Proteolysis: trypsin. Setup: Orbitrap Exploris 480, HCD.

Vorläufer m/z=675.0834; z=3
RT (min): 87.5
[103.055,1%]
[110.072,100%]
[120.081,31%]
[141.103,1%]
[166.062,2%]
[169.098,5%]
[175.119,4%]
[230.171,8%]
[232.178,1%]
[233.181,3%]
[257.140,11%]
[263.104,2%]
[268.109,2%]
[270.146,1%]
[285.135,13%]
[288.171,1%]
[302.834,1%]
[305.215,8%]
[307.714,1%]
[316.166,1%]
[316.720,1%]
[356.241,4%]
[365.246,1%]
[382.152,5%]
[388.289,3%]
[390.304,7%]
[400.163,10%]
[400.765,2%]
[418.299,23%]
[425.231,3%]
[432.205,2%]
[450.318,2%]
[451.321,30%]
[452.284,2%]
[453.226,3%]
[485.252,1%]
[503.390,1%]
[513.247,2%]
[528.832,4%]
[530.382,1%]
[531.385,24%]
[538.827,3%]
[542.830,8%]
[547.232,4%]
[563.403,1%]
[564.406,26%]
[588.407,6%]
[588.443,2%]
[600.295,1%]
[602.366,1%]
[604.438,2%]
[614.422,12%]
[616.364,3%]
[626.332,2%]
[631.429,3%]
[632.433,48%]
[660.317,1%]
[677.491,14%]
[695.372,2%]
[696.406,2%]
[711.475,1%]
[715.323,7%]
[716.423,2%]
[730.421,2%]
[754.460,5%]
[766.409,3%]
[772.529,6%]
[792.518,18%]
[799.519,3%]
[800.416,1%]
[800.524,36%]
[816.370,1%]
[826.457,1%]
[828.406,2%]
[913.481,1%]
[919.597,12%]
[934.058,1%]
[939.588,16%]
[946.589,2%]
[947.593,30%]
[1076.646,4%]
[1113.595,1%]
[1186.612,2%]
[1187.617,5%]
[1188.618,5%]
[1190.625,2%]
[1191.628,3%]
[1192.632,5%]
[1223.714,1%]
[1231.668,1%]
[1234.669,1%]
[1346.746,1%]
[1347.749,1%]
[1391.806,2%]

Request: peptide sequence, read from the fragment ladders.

The precursor appears at m/z 675.0834 with charge 3+; its neutral mass is 2022.228 Da.

y ions in order from the C-terminus, measured from water plus a proton (19.018):
y1 451.321: +432.303 = K(+304.21)
y2 564.406: +113.085 = L/I
y3 677.491: +113.085 = L/I
y4 792.518: +115.027 = D
y5 939.588: +147.070 = F
y6 1076.646: +137.058 = H
y7 1223.714: +147.068 = F
y9 1391.806: +168.092 = a gap that may be A + P (this step gives no order)
Gap between the last y ion and the whole peptide (MH+): 631.43 = a gap that this step does not resolve

b series, N-terminal end first, starting from the mass of a proton (1.007):
b1 418.299: +417.292 = L/I with the terminal +304.21
b2 531.385: +113.086 = L/I
b3 632.433: +101.048 = T
b5 800.524: +168.091 = a gap that may be A + P (this step gives no order)
b6 947.593: +147.069 = F
b 1346.746: +399.153 = a gap that this step does not resolve
Mass difference, last b ion to MH+ minus H2O: 658.48 = a gap that this step does not resolve

So far the sequence reads [TMTpro]-LLT[168.091]FHFDLLK[TMTpro], with masses in place of the unread parts. I and L are not distinguished.

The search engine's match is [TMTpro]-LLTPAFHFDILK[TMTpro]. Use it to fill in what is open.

The gap of 168.091 is PA, calculated 168.090.
Calculated mass 2022.216 Da; observed 2022.228 Da.

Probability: 99%
Annotation: 110.072 (immonium H), 120.081 (immonium F), 141.103 (int. PA-CO), 169.098 (int. PA), 257.140 (int. FH-CO), 263.104 (int. FD), 270.146 (int. TPA), 285.135 (int. FH), 305.215 (intact tag), 316.166 (int. PAF), 390.304 (a1), 400.163 (int. HFD), 418.299 (b1), 432.205 (int. FHF), 451.321 (y1), 453.226 (int. PAFH), 503.390 (a2), 513.247 (int. HFDI), 531.385 (b2), 538.827 (y6^2+), 542.830 (b7^2+), 547.232 (int. FHFD), 564.406 (y2), 600.295 (int. PAFHF), 604.438 (a3), 614.422 (b3-H2O), 616.364 (b8^2+), 632.433 (b3), 677.491 (y3), 696.406 (y9^2+), 711.475 (b4-H2O), 715.323 (int. PAFHFD), 730.421 (b10^2+), 772.529 (a5), 792.518 (y4), 800.524 (b5), 919.597 (a6), 939.588 (y5), 947.593 (b6), 1076.646 (y6), 1223.714 (y7), 1346.746 (b9), 1347.749 (b9 isotope), 1391.806 (y9)